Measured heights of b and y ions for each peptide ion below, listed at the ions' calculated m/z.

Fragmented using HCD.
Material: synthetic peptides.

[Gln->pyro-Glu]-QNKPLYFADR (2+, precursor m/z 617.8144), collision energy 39
175.119 58 y1+
226.082 2 b2+
290.146 5 y2+
336.161 6 y5++
354.177 4 b3+
361.183 12 y3+
441.229 3 y7++
451.230 9 b4+
505.277 1 y8++
508.251 30 y4+
564.314 5 b5+
671.315 48 y5+
727.377 1 b6+
784.399 26 y6+
881.452 100 y7+

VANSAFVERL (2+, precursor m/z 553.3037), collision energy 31
132.102 2 y1+
171.113 32 b2+
285.156 13 b3+
288.203 12 y2+
332.195 3 y5++
372.188 6 b4+
417.246 17 y3+
443.225 3 b5+
516.314 32 y4+
663.382 100 y5+
734.420 54 y6+
821.452 56 y7+
935.495 86 y8+
1006.532 36 y9+

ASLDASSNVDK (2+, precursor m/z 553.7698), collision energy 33
147.113 15 y1+
159.076 27 b2+
262.140 26 y2+
361.208 13 y3+
387.187 11 b4+
458.225 5 b5+
475.251 12 y4+
545.257 6 b6+
562.283 22 y5+
632.289 3 b7+
649.315 47 y6+
720.352 59 y7+
835.379 100 y8+
948.463 20 y9+
1035.495 4 y10+

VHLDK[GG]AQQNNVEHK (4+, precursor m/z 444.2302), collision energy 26
142.589 5 y2++
147.113 15 y1+
233.126 1 b4++
237.135 100 b2+
256.645 11 y4++
284.172 35 y2+
302.831 3 b7+++
313.666 8 y5++
332.833 2 y8+++
345.517 1 b8+++
350.219 21 b3+
354.195 18 b5++
356.512 2 y9+++
370.688 10 y6++
383.532 3 b9+++
389.714 30 b6++
413.214 84 y3+
421.546 7 b10+++
434.717 29 y7++
437.225 11 y10+++
453.743 21 b7++
465.246 27 b4+
498.746 34 y8++
512.283 43 y4+
513.262 42 y12+++
517.773 16 b8++
534.265 56 y9++
558.948 22 y13+++
574.794 18 b9++
626.326 17 y5+
631.815 20 b10++
655.334 4 y10++
681.350 2 b11++
707.383 4 b5+
740.369 13 y6+
778.421 4 b6+
868.427 6 y7+
906.479 3 b7+

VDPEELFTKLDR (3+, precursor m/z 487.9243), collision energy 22
175.119 1 y1+
215.103 19 b2+
511.287 2 y8++
575.809 3 y9++
624.335 100 y10++
681.849 14 y11++

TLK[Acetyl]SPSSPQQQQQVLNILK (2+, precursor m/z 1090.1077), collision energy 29
147.113 16 y1+
215.139 15 b2+
260.197 34 y2+
373.281 17 y3+
385.245 100 b3+
472.277 55 b4+
487.324 48 y4+
569.329 4 b5+
600.408 44 y5+
699.476 16 y6+
718.915 49 y12++
743.393 15 b7+
762.431 17 y13++
790.407 4 b14++
827.535 15 y7+
854.473 93 y15++
897.989 36 y16++
955.594 22 y8+
983.042 13 y17++
1083.652 20 y9+
1211.711 21 y10+
1224.622 5 b11+
1436.822 92 y12+
1523.854 25 y13+
1707.939 57 y15+
1794.971 20 y16+